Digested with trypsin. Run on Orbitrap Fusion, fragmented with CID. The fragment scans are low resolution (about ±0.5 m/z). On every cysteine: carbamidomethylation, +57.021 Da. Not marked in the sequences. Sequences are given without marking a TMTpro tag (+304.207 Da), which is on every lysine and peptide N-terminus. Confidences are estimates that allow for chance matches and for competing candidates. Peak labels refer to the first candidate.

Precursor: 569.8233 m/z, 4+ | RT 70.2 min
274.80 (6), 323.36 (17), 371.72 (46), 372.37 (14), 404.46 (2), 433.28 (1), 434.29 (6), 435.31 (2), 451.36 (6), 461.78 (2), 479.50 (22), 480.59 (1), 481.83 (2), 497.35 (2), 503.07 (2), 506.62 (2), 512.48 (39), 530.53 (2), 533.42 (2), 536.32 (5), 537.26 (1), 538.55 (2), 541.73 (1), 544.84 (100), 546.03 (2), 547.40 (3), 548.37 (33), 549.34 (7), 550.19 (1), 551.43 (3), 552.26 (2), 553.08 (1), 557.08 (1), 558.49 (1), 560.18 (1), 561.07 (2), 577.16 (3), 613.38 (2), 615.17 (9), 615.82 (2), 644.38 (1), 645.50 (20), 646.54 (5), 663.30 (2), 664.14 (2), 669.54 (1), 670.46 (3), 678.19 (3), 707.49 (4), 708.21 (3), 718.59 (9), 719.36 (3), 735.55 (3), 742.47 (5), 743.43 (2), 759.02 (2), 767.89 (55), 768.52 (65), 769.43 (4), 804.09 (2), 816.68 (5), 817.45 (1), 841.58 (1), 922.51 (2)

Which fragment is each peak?
y1 451.36
y2 548.37
y2++ 274.80
y3 645.50
y3++ 323.36
y4 742.47
y4++ 371.72
y10++ 735.55
y11++ 804.09
y13+++ 615.17
b3 670.46
b5++ 461.78
b9++ 718.59
b9+++ 479.50
b10++ 767.89
b10+++ 512.48
b11++ 816.68
b11+++ 544.84
y2 iso1 549.34
y3 iso1 646.54
y4 iso1 743.43

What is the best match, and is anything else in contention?
* EVHHDIREDVPPPK [99%]

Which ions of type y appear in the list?
y1, y2, y3, y4, y10, y11 and y13.

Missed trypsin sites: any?
Yes, 1; the enzyme did not cut after R7.